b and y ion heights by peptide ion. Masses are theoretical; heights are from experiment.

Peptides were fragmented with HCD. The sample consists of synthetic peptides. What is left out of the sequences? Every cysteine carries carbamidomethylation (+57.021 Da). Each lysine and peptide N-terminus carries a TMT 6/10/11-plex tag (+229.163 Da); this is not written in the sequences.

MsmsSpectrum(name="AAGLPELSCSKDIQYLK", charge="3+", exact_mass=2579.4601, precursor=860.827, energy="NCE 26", moz=[301.2073, 372.2444, 376.2757, 429.2659, 489.3598, 542.3500, 652.4232, 683.4290, 726.9449, 768.4453, 780.4817, 786.9446, 806.9603, 844.4581, 850.4763, 881.5294, 893.5658, 901.0001, 907.0183, 965.0294, 1008.5927, 1020.0660, 1046.5610, 1103.1031, 1105.1188, 1140.6373], height=[31, 23, 62, 46, 23, 100, 23, 8, 8, 23, 23, 15, 15, 69, 15, 8, 38, 15, 23, 23, 15, 100, 23, 23, 23, 23], annotation=["b1", "b2", "y1", "b3", "y2", "b4", "y3", "y7++", "y8++", "b6", "y4", "b11++", "y9++", "b12++", "y10++", "b7", "y5", "b13++", "y11++", "b14++", "y6", "y13++", "b15++", "b16++", "y15++", "y16++"])

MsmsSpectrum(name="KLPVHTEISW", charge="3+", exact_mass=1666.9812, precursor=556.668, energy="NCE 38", moz=[205.0972, 292.1292, 294.2177, 350.7597, 399.2861, 448.8203, 517.3498, 567.8736, 587.4281, 632.3949, 688.9370, 700.5121, 732.4529, 896.6334], height=[30, 28, 4, 17, 7, 100, 62, 25, 7, 56, 7, 6, 2, 10], annotation=["y1", "y2", "b1++", "b2++", "b3++", "b4++", "b5++", "b6++", "b1", "b7++", "b8++", "b2", "b9++", "b4"])

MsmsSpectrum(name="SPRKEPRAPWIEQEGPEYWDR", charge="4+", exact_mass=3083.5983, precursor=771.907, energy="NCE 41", moz=[175.1190, 290.1459, 317.2022, 433.1956, 437.2750, 476.2252, 528.8319, 555.3314, 593.0261, 636.0403, 639.2885, 678.7265, 721.7407, 740.7479, 768.3311, 865.3839, 922.4053, 953.5568, 1051.4480, 1056.6566, 1110.6182, 1179.5065], height=[100, 10, 19, 4, 6, 15, 15, 12, 5, 16, 33, 6, 8, 11, 12, 18, 30, 5, 10, 4, 4, 5], annotation=["y1", "y2", "b1", "y6++", "b7+++", "y3", "b5++", "b10+++", "b11+++", "b12+++", "y4", "b13+++", "b14+++", "b15+++", "y5", "y6", "y7", "b12++", "y8", "b5", "b15++", "y9"])

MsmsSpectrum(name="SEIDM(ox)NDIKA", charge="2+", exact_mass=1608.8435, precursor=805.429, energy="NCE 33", moz=[317.2022, 446.2448, 447.3128, 559.3289, 560.3969, 674.3558, 760.9052, 936.5022, 1050.4611], height=[17, 50, 33, 33, 100, 83, 50, 17, 33], annotation=["b1", "b2", "y2", "b3", "y3", "b4", "b9++", "y6", "b7"])

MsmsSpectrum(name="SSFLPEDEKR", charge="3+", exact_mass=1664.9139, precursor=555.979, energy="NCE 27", moz=[175.1190, 266.6920, 317.2022, 331.2133, 388.7268, 404.2343, 501.7745, 551.3027, 558.3165, 631.8508, 664.3867, 675.3668, 746.4084, 890.4821, 1002.5417, 1005.5090, 1134.5516], height=[17, 65, 6, 100, 63, 6, 12, 26, 4, 4, 40, 11, 21, 21, 7, 31, 13], annotation=["y1", "y2++", "b1", "y3++", "y4++", "b2", "y6++", "b3", "y7++", "y8++", "b4", "y9++", "b9++", "b6", "y6", "b7", "b8"])

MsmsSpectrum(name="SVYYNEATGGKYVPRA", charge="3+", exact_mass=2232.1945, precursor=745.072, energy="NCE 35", moz=[246.1561, 317.2022, 343.2088, 416.2707, 442.2773, 481.8029, 510.3136, 538.8243, 579.3340, 589.3481, 605.3406, 624.8668, 689.3880, 742.3973, 746.4095, 814.9379, 827.9412, 856.4402, 896.4695, 909.4728, 946.0037, 959.0070, 962.5984, 985.4828, 994.5301, 1019.6199, 1056.5199, 1076.6414, 1157.5676, 1177.6891, 1214.5891, 1248.7262, 1377.7688, 1491.8118, 1654.8750], height=[3, 87, 64, 87, 19, 5, 8, 24, 100, 36, 16, 64, 11, 58, 24, 25, 25, 39, 27, 34, 19, 17, 2, 31, 8, 5, 13, 18, 4, 21, 2, 14, 6, 9, 2], annotation=["y2", "b1", "y3", "b2", "y4", "y6++", "y7++", "y8++", "b3", "y9++", "y5", "y10++", "y11++", "b4", "y12++", "b11++", "y13++", "b5", "b12++", "y14++", "b13++", "y15++", "y6", "b6", "b14++", "y7", "b7", "y8", "b8", "y9", "b9", "y10", "y11", "y12", "y13"])

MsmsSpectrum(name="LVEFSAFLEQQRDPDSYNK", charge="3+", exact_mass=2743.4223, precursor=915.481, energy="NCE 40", moz=[343.2543, 376.2757, 442.3227, 490.3187, 571.3653, 653.3820, 718.4337, 740.4140, 805.4657, 839.4617, 855.4410, 876.5028, 896.9752, 952.4937, 1003.0151, 1023.5712, 1067.5206, 1136.6553, 1201.5950, 1265.6979], height=[100, 63, 28, 14, 27, 3, 11, 28, 16, 3, 4, 21, 10, 28, 7, 18, 6, 5, 6, 3], annotation=["b1", "y1", "b2", "y2", "b3", "y3", "b4", "y4", "b5", "b12++", "y5", "b6", "b13++", "y6", "b15++", "b7", "y7", "b8", "y18++", "b9"])

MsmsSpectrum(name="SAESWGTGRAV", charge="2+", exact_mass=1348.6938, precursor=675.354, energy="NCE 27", moz=[189.1234, 317.2022, 345.2245, 388.2393, 402.2459, 517.2819, 560.3151, 581.2961, 604.3140, 616.8147, 746.3944, 790.3933, 833.4265, 847.4147, 948.4624, 962.4690, 1005.4839, 1033.5061], height=[11, 21, 3, 16, 5, 53, 15, 100, 15, 43, 10, 16, 29, 8, 6, 5, 3, 9], annotation=["y2", "b1", "y3", "b2", "y4", "b3", "y6", "b9++", "b4", "b10++", "y7", "b5", "y8", "b6", "b7", "y9", "b8", "y10"])

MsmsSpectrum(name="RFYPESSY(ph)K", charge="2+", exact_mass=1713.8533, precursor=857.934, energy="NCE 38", moz=[376.2757, 386.2713, 533.3397, 619.3054, 696.4031, 706.3374, 793.3694, 922.4984, 1019.4648, 1182.5282, 1329.5966], height=[76, 100, 36, 16, 76, 23, 49, 51, 68, 16, 20], annotation=["y1", "b1", "b2", "y2", "b3", "y3", "y4", "b5", "y6", "y7", "y8"])

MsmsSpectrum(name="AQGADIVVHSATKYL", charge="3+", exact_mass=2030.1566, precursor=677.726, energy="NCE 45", moz=[301.2073, 429.2659, 486.2874, 557.3245, 574.3373, 652.4232, 672.3514, 753.4708, 785.4355, 824.5079, 884.5039, 911.5400, 983.5723, 1048.5989], height=[9, 8, 8, 8, 2, 5, 100, 6, 30, 5, 14, 8, 4, 2], annotation=["b1", "b2", "b3", "b4", "y8++", "y3", "b5", "y4", "b6", "y5", "b7", "y6", "b8", "y7"])

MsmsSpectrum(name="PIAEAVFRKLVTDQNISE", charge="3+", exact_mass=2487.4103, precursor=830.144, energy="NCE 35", moz=[148.0604, 235.0925, 440.3070, 511.3441, 557.3345, 640.3867, 711.4238, 792.5055, 810.4922, 839.9699, 842.0397, 925.0227, 950.0770, 957.5607, 1014.1063, 1025.0625, 1071.1278], height=[38, 100, 25, 12, 12, 50, 25, 25, 25, 12, 12, 12, 88, 12, 38, 12, 100], annotation=["y1", "y2", "b2", "b3", "b8++", "b4", "b5", "b10++", "b6", "y12++", "b11++", "y14++", "b13++", "b7", "b14++", "y16++", "b15++"])